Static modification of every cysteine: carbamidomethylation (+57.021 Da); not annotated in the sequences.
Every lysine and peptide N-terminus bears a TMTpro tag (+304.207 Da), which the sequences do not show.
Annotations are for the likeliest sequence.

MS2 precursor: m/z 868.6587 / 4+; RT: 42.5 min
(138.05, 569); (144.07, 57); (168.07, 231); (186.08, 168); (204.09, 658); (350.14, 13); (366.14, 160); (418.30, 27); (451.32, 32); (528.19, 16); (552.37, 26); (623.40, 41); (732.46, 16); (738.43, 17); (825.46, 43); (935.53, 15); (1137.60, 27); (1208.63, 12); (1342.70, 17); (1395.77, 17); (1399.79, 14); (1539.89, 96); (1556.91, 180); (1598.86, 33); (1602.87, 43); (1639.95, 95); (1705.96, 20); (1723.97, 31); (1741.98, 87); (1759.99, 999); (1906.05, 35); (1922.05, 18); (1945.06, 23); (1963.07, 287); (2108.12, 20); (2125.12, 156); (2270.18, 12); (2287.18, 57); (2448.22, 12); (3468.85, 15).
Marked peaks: 451.32 -> y1 | 552.37 -> y2 | 623.40 -> y3 | 738.43 -> y4 | 825.46 -> y5 | 418.30 -> b1 | 732.46 -> b4 | 138.05 -> oxonium HexNAc fragment | 144.07 -> oxonium HexNAc fragment | 168.07 -> oxonium HexNAc-2H2O | 186.08 -> oxonium HexNAc-H2O | 204.09 -> oxonium HexNAc | 366.14 -> oxonium HexHexNAc | 528.19 -> oxonium Hex2HexNAc | 1556.91 -> Y0 | 1759.99 -> Y1 | 1906.05 -> Y1+Fuc | 1963.07 -> Y2 | 2125.12 -> Y3 | 2287.18 -> Y4
Call: ITNVSDATK with an N-glycan of about 1915 Da, composition not settled
Posterior probability: 90%

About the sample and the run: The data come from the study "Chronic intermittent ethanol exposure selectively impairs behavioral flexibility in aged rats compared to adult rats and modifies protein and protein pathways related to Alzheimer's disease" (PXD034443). The sample material stems from Rattus norvegicus. The sample: material: hippocampus; time: aged (70 weeks old at start); tmt mix: ethanol gavage and water gavage rats; fraction: 1. Protein digestion was performed with trypsin. Instrument = Q Exactive HF.